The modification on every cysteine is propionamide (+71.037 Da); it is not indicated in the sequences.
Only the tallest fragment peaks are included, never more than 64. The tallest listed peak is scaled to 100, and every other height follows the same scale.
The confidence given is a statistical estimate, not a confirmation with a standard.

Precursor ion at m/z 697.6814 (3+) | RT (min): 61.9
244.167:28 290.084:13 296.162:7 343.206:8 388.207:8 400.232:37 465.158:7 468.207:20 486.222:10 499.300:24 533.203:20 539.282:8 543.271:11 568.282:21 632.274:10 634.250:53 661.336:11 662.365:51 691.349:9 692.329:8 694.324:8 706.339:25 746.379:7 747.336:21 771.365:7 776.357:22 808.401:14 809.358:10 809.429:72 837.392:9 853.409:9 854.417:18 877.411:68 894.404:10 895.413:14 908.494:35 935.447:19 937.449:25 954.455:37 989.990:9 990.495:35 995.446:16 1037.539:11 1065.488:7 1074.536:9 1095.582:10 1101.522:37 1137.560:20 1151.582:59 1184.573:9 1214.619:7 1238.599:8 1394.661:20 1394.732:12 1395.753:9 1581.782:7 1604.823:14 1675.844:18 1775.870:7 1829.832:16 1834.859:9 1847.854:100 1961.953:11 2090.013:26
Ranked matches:
* KIGDEYFTFITDCKDPK | very high
Elemental formula: C95H143N21O30S
Intensity explained: 38%
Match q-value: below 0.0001
Protein: T-complex protein 1 subunit gamma (CCT3, P49368)
Organism: Homo sapiens
Stretches of unproven order: K1-E5, C13-D15, P16-K17
Fragment ions:
- 1847.854: b15
- 877.411: y7
- 954.455: b8
- 1101.522: b9
- 990.495: y8
- 244.167: y2
- 937.449: b8-NH3
- 706.339: b6
- 776.357: y6
- 533.203: internal-DCKD
- 1137.560: y9
- 1829.832: b15-H2O
- 661.336: y5
- 543.271: b5
- 853.409: b7
- 1238.599: y10
- 1214.619: b10
- 465.158: internal-GDEY

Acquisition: organism=Homo sapiens. Experimental condition: material: cerebral cortex; clinical group: chronic traumatic encephalopathy; extract: sarkosyl-insoluble fraction. For digestion, trypsin was used. The mass spectrometer used for acquisition was timsTOF Pro.